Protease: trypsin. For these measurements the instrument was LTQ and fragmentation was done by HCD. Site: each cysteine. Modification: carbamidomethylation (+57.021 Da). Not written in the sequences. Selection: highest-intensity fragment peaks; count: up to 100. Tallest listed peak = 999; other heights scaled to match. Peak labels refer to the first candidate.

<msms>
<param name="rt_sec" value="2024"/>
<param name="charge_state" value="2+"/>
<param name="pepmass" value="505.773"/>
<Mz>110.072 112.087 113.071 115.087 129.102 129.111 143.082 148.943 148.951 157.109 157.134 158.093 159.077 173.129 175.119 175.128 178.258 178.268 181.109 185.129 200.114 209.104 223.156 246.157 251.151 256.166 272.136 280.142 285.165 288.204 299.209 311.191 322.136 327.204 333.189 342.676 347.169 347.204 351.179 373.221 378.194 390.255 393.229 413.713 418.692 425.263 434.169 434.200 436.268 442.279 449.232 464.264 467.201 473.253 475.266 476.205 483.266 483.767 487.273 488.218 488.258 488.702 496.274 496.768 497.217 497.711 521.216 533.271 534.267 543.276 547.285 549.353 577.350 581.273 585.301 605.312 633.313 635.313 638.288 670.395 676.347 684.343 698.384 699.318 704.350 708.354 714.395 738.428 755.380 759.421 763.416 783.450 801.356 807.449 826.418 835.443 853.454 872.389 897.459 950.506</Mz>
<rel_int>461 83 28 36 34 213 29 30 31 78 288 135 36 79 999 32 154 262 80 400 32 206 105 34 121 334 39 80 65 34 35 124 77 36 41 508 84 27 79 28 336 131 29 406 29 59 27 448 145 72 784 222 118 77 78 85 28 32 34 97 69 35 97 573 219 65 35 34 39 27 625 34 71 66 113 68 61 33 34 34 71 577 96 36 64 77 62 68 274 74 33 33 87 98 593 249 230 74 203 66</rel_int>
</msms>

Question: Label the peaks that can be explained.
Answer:
175.119: y1 +R
347.169: y3 +GD
434.200: y4 +S
547.285: y5 +L
684.343: y6 +H
342.676: y6(2+)
755.380: y7 +A
378.194: y7(2+)
826.418: y8 +A
413.713: y8(2+)
897.459: y9 +A
449.232: y9(2+)
185.129: b2 +IA
256.166: b3 +A
327.204: b4 +A
464.264: b5 +H
577.350: b6 +L
157.109: y1-18
158.093: y1-17
272.136: y2-18
157.134: a2
299.209: a4
436.268: a5
549.353: a6
496.768: p-18(2+)
115.087: int(AA-28)
143.082: int(AA)
181.109: int(AH-28)
209.104: int(AH)
223.156: int(HL-28)
251.151: int(HL)
280.142: int(AAH)
351.179: int(AAAH)
393.229: int(AAHL)
110.072: imm H
112.087: imm R-17

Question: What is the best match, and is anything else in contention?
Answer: {"IAAAHLSGDR": 0.99}
Likely interfering peptide: RDLAELHR (2+), giving y3 425.263, b5 585.301, b6 698.384, y6 738.428, b7 835.443, y7 853.454